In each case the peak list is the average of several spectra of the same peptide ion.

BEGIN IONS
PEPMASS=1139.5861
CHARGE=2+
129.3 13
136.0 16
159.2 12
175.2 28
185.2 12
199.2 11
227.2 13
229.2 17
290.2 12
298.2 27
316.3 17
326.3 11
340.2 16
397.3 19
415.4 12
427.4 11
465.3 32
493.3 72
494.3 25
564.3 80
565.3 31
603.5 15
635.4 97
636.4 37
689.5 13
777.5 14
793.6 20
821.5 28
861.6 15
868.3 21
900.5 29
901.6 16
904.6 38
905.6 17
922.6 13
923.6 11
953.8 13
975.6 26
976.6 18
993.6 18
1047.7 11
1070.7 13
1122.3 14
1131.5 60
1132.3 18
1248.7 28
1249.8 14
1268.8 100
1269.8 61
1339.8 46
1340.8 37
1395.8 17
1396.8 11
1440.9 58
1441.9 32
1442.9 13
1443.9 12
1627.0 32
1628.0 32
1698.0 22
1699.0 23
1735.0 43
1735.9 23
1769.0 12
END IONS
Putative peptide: C(+57.02)VLHAAWTAPTGLPAETLVDR, secure
PTMs: carbamidomethylation on C1 | Chemical formula: C101H160N28O30S | Share of listed intensity explained: 42% | Cleavages seen: 12 of 20 | Order taken from the database: C1-L3, P10-T11, G12-L13, P14-E16, T17-V19
Assigned peaks: 1268.8 y12, 1269.8 y12 isotope, 1131.5 p-NH3++, 1440.9 y14, 1339.8 y13, 1340.8 y13 isotope, 1441.9 y14 isotope, 1627.0 y15, 1628.0 y15 isotope, 900.5 y8, 175.2 y1, 821.5 b7-NH3, 1699.0 y16 isotope, 1698.0 y16, 993.6 b9-NH3, 901.6 y8 isotope, 603.5 y5, 1070.7 y10, 953.8 y18++, 290.2 y2, 1769.0 y17, 159.2 W immonium

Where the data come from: Material from Zea mays was analysed. The peptide ions were fragmented by HCD. Fragments were measured at unit resolution, so match them within 0.5 m/z.